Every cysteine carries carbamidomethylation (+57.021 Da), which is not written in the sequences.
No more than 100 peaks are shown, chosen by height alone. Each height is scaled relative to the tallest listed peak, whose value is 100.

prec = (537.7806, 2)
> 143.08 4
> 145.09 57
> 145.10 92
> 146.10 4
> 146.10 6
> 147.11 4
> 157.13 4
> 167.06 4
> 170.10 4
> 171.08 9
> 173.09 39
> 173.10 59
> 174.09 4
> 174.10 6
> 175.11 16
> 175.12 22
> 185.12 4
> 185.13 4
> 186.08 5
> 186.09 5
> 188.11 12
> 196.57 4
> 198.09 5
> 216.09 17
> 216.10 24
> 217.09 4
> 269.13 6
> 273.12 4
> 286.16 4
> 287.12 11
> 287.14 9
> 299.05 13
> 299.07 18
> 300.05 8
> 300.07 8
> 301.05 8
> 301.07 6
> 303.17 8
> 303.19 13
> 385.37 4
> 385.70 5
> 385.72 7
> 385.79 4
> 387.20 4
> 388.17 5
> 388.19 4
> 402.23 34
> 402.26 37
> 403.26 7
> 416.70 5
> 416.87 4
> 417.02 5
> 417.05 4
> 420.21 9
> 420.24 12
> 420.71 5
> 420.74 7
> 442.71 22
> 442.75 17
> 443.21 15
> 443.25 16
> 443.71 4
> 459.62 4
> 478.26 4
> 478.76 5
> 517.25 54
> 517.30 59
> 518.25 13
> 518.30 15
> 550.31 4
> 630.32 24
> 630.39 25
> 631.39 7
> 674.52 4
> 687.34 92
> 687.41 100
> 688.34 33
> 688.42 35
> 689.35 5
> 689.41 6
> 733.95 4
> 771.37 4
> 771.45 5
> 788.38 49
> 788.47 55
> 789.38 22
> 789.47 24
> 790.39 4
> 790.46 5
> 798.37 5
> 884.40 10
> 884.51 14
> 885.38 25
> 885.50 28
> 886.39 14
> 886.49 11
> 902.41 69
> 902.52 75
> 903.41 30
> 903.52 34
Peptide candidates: {"TANTGIDVQR": 0.99}
Mods: none; Elemental formula: C43H75N15O17; Backbone bonds with an ion: 8 of 9; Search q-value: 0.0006; Observed mass: 1073.547 Da; Stretches of unproven order: T1-A2
Fragment annotation: 145.10 -> a2; 157.13 -> y1-H2O; 173.10 -> b2; 175.12 -> y1; 269.13 -> b3-H2O; 286.16 -> y2-NH3; 287.12 -> b3; 303.19 -> y2; 388.17 -> b4; 402.26 -> y3; 403.26 -> y3+i; 517.30 -> y4; 518.25 -> y4+i; 630.39 -> y5; 631.39 -> y5+i; 687.41 -> y6; 688.34 -> y6+i; 771.45 -> y7-NH3; 788.47 -> y7; 789.38 -> y7+i; 884.51 -> y8-H2O; 902.52 -> y8; 903.41 -> y8+i

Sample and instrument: Peptides were generated by digestion with trypsin. Spectra from Orbitrap Fusion Lumos. Expect fragment mass errors of up to 0.5 m/z.